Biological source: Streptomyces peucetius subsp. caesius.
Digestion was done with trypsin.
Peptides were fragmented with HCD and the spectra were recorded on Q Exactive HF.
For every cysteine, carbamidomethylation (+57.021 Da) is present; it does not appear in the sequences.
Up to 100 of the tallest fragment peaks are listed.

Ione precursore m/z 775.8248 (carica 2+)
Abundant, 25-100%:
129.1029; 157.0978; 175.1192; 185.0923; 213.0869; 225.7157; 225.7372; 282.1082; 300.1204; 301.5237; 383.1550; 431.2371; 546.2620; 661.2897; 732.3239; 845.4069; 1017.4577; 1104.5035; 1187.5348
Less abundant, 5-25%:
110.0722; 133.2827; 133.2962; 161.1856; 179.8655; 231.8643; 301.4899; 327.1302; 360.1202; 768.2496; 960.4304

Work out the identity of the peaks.
175.1192 y1
431.2371 y5
546.2620 y6
661.2897 y7
732.3239 y8
845.4069 y9
960.4304 y10
1017.4577 y11
1104.5035 y12
185.0923 b2
300.1204 b3
1187.5348 y13-CH4SO
282.1082 b3-H2O
383.1550 b4-CH4SO
157.0978 a2
213.0869 internal PD
360.1202 internal PDM[+15.9949]

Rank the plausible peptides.
SPDM[+15.9949]SGDLADDGGAAR
Probability: 0.99

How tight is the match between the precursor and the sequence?
Using the theoretical m/z of 775.8230, one obtains an error of +2.3 ppm.